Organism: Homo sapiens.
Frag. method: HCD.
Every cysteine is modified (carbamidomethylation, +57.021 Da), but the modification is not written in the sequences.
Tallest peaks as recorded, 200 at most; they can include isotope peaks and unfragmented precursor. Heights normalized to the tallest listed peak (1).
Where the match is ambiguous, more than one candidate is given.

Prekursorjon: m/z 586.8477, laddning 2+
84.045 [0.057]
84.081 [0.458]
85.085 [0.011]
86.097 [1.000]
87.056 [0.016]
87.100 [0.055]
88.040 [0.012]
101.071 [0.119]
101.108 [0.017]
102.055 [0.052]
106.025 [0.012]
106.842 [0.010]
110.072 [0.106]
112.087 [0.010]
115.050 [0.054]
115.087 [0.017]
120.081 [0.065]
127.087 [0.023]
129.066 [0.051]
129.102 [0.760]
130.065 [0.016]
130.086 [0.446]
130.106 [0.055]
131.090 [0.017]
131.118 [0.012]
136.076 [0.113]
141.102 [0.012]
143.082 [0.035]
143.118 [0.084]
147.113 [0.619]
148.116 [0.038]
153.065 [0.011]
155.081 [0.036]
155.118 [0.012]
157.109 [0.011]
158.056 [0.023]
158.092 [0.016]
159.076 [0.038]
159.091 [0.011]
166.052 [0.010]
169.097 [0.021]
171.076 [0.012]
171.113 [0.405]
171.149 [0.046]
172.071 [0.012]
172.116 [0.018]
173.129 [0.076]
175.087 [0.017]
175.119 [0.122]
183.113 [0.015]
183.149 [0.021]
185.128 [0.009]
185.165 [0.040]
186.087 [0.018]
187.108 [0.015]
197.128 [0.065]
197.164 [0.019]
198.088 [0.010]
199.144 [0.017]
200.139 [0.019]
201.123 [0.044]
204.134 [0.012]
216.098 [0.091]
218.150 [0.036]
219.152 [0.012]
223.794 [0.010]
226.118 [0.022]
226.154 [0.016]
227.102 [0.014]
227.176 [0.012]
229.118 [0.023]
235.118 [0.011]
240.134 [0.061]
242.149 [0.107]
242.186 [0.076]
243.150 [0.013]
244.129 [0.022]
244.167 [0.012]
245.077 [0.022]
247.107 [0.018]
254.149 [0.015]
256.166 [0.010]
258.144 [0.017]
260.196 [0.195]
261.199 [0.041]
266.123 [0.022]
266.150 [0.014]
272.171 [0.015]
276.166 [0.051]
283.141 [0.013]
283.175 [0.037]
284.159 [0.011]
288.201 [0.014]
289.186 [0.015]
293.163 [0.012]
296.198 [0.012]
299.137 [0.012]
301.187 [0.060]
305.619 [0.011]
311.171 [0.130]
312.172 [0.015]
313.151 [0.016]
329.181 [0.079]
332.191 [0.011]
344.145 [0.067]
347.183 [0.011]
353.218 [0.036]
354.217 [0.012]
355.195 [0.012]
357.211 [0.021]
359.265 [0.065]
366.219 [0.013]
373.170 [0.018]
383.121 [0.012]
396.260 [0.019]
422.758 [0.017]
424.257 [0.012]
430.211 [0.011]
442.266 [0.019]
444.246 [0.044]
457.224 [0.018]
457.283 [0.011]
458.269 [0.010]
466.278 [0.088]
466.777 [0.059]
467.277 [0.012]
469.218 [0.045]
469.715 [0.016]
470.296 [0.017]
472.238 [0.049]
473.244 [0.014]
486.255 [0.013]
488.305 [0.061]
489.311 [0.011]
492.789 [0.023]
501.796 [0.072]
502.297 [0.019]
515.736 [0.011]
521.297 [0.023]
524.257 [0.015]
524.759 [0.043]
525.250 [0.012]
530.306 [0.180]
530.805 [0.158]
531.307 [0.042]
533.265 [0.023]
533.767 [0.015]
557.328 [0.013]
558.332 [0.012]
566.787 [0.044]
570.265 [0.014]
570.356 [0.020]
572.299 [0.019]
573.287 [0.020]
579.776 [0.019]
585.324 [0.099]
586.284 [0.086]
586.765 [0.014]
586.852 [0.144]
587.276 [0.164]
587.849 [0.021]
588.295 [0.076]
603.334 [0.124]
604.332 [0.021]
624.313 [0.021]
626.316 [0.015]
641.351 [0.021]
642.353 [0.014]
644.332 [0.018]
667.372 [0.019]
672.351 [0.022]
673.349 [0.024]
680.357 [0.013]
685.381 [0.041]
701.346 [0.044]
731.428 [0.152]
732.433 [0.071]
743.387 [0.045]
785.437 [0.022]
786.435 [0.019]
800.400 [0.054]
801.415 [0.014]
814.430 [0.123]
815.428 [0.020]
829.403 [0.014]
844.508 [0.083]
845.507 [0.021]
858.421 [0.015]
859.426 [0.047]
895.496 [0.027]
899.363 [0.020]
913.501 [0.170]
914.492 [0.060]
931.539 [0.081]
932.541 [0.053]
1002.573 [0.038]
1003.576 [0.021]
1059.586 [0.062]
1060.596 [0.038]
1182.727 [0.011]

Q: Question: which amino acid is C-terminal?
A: Lysine (K)

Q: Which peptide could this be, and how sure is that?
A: LGASLKDEVLK
Conf.: 99%

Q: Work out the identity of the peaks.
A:
- 84.045: Imm-E-H2O
- 84.081: Imm-K-NH3
- 85.085: Imm-K-NH3 isotope
- 86.097: Imm-L/I
- 87.100: Imm-L/I isotope
- 88.040: Imm-D
- 101.071: int. GA-CO
- 101.108: Imm-K
- 102.055: Imm-E
- 129.066: int. GA
- 129.102: y1-H2O
- 130.086: y1-NH3
- 130.106: y1-H2O isotope
- 131.090: y1-NH3 isotope
- 143.118: a2
- 147.113: y1
- 148.116: y1 isotope
- 159.076: int. AS
- 171.113: b2
- 172.116: b2 isotope
- 173.129: int. SL-CO
- 183.113: int. SL-H2O
- 198.088: int. GAS-H2O
- 201.123: int. SL
- 216.098: int. GAS
- 229.118: int. EV
- 242.149: b3
- 242.186: y2-H2O
- 243.150: b3 isotope
- 244.129: int. KD
- 245.077: int. DE
- 260.196: y2
- 261.199: y2 isotope
- 293.163: y5-H2O++
- 301.187: a4
- 311.171: b4-H2O
- 312.172: b4-H2O isotope
- 329.181: b4
- 344.145: int. DEV
- 357.211: y6-H2O++
- 359.265: y3
- 366.219: y6++
- 373.170: int. KDE
- 422.758: y7++
- 424.257: b5-H2O
- 442.266: b5
- 444.246: int. SLKD
- 466.278: y8++
- 466.777: y8++ isotope
- 467.277: y8++ 2nd isotope
- 470.296: y4-H2O
- 472.238: int. KDEV
- 473.244: int. KDEV isotope
- 486.255: int. LKDE
- 488.305: y4
- 489.311: y4 isotope
- 492.789: y9-H2O++
- 501.796: y9++
- 502.297: y9++ isotope
- 521.297: y10-H2O++
- 530.306: y10++
- 530.805: y10++ isotope
- 531.307: y10++ 2nd isotope
- 570.356: b6
- 603.334: y5
- 604.332: y5 isotope
- 667.372: b7-H2O
- 685.381: b7
- 731.428: y6
- 732.433: y6 isotope
- 786.435: a8
- 814.430: b8
- 815.428: b8 isotope
- 844.508: y7
- 845.507: y7 isotope
- 895.496: b9-H2O
- 913.501: b9
- 931.539: y8
- 932.541: y8 isotope
- 1002.573: y9
- 1003.576: y9 isotope
- 1059.586: y10
- 1060.596: y10 isotope

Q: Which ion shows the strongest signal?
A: The ion observed at m/z 86.097 is Imm-L/I. It represents the immonium ion of leucine or isoleucine.

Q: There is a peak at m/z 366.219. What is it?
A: The peak at m/z 366.219 comes from y6++, that is, the last 6 residues (KDEVLK), charge 2+.

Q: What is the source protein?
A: Small ribosomal subunit protein uS5 (RPS2, P15880), residues 98 to 108.